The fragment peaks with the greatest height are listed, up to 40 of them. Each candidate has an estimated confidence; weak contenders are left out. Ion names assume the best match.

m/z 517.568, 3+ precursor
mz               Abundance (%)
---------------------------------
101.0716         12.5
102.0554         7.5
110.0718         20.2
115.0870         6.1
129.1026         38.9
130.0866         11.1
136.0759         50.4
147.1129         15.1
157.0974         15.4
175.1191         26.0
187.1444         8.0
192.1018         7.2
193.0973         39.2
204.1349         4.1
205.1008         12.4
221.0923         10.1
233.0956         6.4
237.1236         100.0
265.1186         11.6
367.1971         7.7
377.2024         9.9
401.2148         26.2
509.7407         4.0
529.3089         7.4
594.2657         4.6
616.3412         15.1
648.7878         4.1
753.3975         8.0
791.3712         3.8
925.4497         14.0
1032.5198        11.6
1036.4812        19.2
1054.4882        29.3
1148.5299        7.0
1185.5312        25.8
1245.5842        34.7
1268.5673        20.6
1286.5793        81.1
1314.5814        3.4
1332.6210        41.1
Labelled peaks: 102.06 = Imm-E; 110.07 = Imm-H; 136.08 = Imm-Y; 175.12 = y1; 205.10 = int. TM-CO; 233.10 = int. TM; 237.12 = a2; 265.12 = b2; 377.20 = y6^2+; 401.21 = y3; 529.31 = y4; 616.34 = y5; 753.40 = y6; 925.45 = y8; 1036.48 = y9-H2O; 1054.49 = y9; 1185.53 = y10; 1268.57 = y11-H2O; 1286.58 = y11
Leading candidate: TYTMEGDHSKPER
P(correct): 99%
Modifications: none | Elemental formula: C64H99N19O24S | Calculated monoisotopic mass: 1549.6831 Da | Share of listed intensity explained: 63% | Source protein: Kinesin, putative (Tb05.3C6.520, Q582C4) | Species: Trypanosoma brucei | Precursor neutral mass: 1549.682 Da | Stretches of unproven order: T1-Y2, G6-D7, P11-E12

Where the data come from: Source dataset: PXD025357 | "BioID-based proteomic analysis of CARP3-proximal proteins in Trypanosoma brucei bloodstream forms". The sample was prepared from Trypanosoma brucei. Recorded for this sample: material: cells; time: bloodstream form. Proteins were cut into peptides with trypsin. The spectra were recorded on Q Exactive. Fragment peaks have been charge-reduced to 1+ wherever their charge could be determined.